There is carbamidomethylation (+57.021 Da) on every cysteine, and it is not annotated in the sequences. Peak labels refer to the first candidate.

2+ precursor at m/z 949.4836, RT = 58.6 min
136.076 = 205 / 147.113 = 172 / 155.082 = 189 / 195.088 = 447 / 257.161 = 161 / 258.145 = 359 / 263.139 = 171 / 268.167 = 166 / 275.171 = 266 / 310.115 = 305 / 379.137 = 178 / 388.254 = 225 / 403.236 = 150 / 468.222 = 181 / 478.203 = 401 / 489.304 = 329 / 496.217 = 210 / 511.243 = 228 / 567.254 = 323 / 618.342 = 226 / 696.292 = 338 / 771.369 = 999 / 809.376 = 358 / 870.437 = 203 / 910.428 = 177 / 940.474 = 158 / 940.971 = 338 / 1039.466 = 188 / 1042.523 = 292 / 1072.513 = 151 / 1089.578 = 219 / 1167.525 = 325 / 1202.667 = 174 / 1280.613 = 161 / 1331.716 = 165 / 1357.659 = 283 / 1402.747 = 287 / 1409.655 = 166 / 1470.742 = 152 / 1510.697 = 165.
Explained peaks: 147.113 -> y1, 275.171 -> y2, 388.254 -> y3, 489.304 -> y4, 618.342 -> y5, 1089.578 -> y9, 1202.667 -> y10, 1331.716 -> y11, 1402.747 -> y12, 195.088 -> b2, 310.115 -> b3, 496.217 -> b5, 567.254 -> b6, 696.292 -> b7, 809.376 -> b8, 910.428 -> b9, 1039.466 -> b10, 1167.525 -> b11, 1280.613 -> b12, 1409.655 -> b13, 1510.697 -> b14, 257.161 -> y2-H2O, 258.145 -> y2-NH3, 379.137 -> b4-H2O, 478.203 -> b5-H2O, 468.222 -> a5, 940.474 -> precursor-H2O 2+, 940.971 -> precursor-NH3 2+
Leading candidate: HGDSVAELTEQLETLQK, probability 99%
Monoisotopic mass: 1896.9429 Da
Precursor error: +5.1 ppm
Explained intensity: 69%
Bond coverage: 14 of 16
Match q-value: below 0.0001
Neutral mass: 1896.953 Da
Residues the ladder does not order: H1-G2, S4-V5

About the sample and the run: Peptides were generated by digestion with trypsin. Which fragmentation method? HCD.